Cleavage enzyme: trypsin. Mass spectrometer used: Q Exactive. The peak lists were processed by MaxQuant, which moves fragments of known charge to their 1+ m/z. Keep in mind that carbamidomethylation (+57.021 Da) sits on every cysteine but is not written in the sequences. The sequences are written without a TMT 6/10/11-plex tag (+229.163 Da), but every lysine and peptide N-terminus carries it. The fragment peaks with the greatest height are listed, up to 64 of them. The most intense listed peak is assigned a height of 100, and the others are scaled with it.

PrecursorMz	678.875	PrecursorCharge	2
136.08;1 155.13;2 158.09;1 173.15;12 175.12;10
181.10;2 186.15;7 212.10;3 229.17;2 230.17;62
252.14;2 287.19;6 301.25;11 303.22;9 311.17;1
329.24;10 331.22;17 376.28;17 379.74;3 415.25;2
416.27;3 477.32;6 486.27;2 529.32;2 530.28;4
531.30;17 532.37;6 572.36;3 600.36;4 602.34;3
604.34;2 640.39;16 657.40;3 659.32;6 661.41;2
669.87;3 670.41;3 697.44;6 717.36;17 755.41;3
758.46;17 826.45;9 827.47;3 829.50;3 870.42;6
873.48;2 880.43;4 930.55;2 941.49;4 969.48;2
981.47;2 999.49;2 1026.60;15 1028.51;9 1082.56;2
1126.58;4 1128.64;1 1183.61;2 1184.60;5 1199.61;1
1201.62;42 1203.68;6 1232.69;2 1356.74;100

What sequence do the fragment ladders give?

The precursor at m/z 678.875 with charge 2+ has a neutral mass of 1355.735 Da.

From the C-terminus, the y series, with water plus one proton (19.018) as its origin:
y1 376.28: +357.26 = K(+229.16)
y2 477.32: +101.04 = T
y3 640.39: +163.07 = Y
y4 755.41: +115.02 = D
y5 826.45: +71.04 = A
y6 941.49: +115.04 = D
y7 1028.51: +87.02 = S
From the last y ion up to MH+: 328.23 = V with the terminal +229.16

We read the b series from the N-terminus, starting from a proton (1.007):
b1 329.24: +328.23 = V with the terminal +229.16
b2 416.27: +87.03 = S
b3 531.30: +115.03 = D
b4 602.34: +71.04 = A
b5 717.36: +115.02 = D
b6 880.43: +163.07 = Y
b7 981.47: +101.04 = T
From the last b ion to the whole peptide (MH+, less water): 357.26 = K(+229.16)

VSDADYTK, calculated mass 1355.734 Da, is the peptide that was matched.

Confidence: 99%
Fragment annotation: parent = 1356.74; intact tag = 230.17; b5 = 717.36; y1 = 376.28; b3 = 531.30; y3 = 640.39; a1 = 301.25; b1 = 329.24; y7 = 1028.51; y5 = 826.45; y2 = 477.32; b6 = 880.43; y6 = 941.49; y4 = 755.41; b2 = 416.27; parent-H2O(2+) = 669.87; b4 = 602.34; b7 = 981.47; imm. Y = 136.08